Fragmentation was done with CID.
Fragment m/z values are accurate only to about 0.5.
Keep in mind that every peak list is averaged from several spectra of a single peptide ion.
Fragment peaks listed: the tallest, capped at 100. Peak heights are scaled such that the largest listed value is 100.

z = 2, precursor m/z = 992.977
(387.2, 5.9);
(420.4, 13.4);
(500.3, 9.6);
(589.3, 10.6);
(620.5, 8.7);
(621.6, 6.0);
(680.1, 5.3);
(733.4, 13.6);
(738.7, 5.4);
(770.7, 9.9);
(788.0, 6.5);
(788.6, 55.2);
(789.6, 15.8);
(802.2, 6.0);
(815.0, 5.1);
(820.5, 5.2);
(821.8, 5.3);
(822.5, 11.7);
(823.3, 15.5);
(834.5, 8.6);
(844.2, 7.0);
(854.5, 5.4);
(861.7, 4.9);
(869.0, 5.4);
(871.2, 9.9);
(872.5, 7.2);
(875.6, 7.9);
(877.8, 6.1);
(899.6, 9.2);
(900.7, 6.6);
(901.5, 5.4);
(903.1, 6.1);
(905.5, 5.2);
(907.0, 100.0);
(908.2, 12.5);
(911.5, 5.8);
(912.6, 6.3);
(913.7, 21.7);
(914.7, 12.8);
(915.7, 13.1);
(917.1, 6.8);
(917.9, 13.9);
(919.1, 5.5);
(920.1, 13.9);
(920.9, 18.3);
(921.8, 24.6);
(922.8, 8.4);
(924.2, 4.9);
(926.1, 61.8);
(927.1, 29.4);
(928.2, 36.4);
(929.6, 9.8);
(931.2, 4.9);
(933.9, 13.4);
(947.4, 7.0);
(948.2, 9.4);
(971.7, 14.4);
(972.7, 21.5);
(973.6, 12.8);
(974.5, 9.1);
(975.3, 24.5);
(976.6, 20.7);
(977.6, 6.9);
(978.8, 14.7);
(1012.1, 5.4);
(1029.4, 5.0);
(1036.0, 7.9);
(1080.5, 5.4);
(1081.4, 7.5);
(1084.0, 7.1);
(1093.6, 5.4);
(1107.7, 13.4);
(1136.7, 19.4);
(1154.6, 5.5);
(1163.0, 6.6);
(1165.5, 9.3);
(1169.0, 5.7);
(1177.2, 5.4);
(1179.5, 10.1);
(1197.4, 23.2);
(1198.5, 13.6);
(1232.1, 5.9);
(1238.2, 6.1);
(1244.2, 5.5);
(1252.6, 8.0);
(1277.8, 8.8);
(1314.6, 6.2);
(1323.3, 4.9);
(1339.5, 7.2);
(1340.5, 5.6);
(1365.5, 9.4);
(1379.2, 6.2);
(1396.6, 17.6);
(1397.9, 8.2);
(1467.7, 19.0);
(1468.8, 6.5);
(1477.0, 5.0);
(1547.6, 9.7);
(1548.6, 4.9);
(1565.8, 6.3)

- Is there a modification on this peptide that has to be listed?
  Yes. What should be reported: dimethylation on the N-terminus, phosphorylation on S10 and dimethylation on K20.

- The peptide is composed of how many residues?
  Residues: 20.

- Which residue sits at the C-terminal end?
  Lysine (K)

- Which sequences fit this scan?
  [+28.0313]-DSSSIAGSSS[+79.9663]PIPATVSTGK[+28.0313] (good, 95%)

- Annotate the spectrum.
  y4 420.4, y6 620.5, y8 788.6, y11 1165.5, y12 1252.6, y13 1339.5, y14 1396.6, y17(2+) 834.5, b6 589.3, b8 733.4, b9 820.5, b12 1197.4, b14 1365.5, b16 1565.8, y12-98 1154.6, b4-18 387.2, b5-18 500.3, b9-18 802.2, b12-18 1179.5, b16-18 1547.6, y15 or b16-98 1467.7, y8+i 789.6, b12+i 1198.5, y13+i 1340.5, b16-18+i 1548.6

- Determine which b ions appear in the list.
  b6, b8, b9, b12, b14 and b16.

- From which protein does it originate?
  TOM1-like protein 6 (TOL6, O80910), residues 349 to 368.